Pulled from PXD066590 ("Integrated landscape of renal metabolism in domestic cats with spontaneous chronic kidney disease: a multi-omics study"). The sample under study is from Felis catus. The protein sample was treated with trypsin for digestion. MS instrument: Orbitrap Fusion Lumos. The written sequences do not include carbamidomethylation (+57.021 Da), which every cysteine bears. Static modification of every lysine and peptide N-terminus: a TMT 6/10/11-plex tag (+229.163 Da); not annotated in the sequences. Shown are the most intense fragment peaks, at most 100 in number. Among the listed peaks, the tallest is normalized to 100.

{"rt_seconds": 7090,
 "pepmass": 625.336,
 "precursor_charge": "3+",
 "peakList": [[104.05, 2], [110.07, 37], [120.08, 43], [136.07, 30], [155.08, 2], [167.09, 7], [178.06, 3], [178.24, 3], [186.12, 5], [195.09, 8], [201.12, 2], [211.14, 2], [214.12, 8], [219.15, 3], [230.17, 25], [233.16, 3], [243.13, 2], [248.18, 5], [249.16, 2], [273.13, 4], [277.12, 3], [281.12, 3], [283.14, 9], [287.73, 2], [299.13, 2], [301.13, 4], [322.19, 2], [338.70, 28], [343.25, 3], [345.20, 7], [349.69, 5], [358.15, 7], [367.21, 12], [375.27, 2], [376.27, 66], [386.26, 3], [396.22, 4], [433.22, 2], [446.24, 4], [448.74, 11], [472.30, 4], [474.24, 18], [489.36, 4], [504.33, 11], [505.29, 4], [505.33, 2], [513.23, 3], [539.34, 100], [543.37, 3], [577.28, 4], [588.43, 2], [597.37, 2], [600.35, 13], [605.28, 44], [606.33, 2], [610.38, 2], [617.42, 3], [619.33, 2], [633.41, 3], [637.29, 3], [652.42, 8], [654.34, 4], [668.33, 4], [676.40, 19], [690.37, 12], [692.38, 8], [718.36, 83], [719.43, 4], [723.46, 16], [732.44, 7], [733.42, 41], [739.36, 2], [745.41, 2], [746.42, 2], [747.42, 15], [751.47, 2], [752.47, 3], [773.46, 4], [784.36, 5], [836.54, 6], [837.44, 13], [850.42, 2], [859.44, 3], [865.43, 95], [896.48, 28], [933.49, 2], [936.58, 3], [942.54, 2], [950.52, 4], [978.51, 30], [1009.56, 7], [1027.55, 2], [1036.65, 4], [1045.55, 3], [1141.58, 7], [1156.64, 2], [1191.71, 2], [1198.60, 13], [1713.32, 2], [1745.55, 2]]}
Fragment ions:
| m/z | ion |
|---|---|
| 376.27 | y1 |
| 539.34 | y2 |
| 676.40 | y3 |
| 338.70 | y3^2 |
| 733.42 | y4 |
| 367.21 | y4^2 |
| 896.48 | y5 |
| 448.74 | y5^2 |
| 1009.56 | y6 |
| 505.29 | y6^2 |
| 1156.64 | y7 |
| 345.20 | b1 |
| 474.24 | b2 |
| 605.28 | b3 |
| 718.36 | b4 |
| 865.43 | b5 |
| 978.51 | b6 |
| 1141.58 | b7 |
| 1198.60 | b8 |
| 668.33 | b9^2 |
| 446.24 | a2 |
| 577.28 | a3 |
| 690.37 | a4 |
| 837.44 | a5 |
| 950.52 | a6 |
| 619.33 | prec-H2O^3 |
| 167.09 | int GH-CO |
| 195.09 | int GH |
| 273.13 | int HY-CO |
| 301.13 | int HY |
| 358.15 | int YGH |
| 104.05 | immonium M |
| 110.07 | immonium H |
| 120.08 | immonium F |
| 136.07 | immonium Y |
| 230.17 | tag ion |
Rank 1: DEMLFIYGHYK, secure
Monoisotopic mass: 1872.9850 Da | Bonds covered: 10 of 10 | Specificity: one end was not made by the enzyme | Order not shown by the fragments: none